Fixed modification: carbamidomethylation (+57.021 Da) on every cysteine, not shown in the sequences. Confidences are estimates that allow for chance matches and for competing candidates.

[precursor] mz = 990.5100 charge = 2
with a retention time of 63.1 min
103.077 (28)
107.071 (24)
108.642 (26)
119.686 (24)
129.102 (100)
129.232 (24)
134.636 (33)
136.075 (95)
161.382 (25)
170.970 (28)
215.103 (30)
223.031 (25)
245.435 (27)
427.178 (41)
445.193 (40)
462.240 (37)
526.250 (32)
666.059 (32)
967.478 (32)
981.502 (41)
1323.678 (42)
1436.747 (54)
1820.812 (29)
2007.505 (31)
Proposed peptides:
#1 VDETVLDKIVQETSFEK 90%
PTMs: none
Calculated monoisotopic mass: 1979.0099 Da
Error: -2.2 ppm
Bonds covered: 5 of 16
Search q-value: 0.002
Organism: Homo sapiens
Order not fixed by the main ion series: V1-D2, E3-T4, D7-I9, V10-K17
Peak assignments: [(967.478, "y8"), (1323.678, "y11"), (1436.747, "y12"), (215.103, "b2"), (445.193, "b4"), (129.102, "y1-H2O"), (427.178, "b4-H2O"), (526.250, "b5-H2O"), (981.502, "p-H2O^2")]

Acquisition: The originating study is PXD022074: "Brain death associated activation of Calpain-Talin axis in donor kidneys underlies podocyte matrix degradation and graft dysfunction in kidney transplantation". Sample from Homo sapiens. Sample details: run type: fraction series; material: kidney cortex biopsy, pooled; fraction: gel slice 17. Digestion of the proteins employed trypsin. Acquisition was done on Q Exactive HF.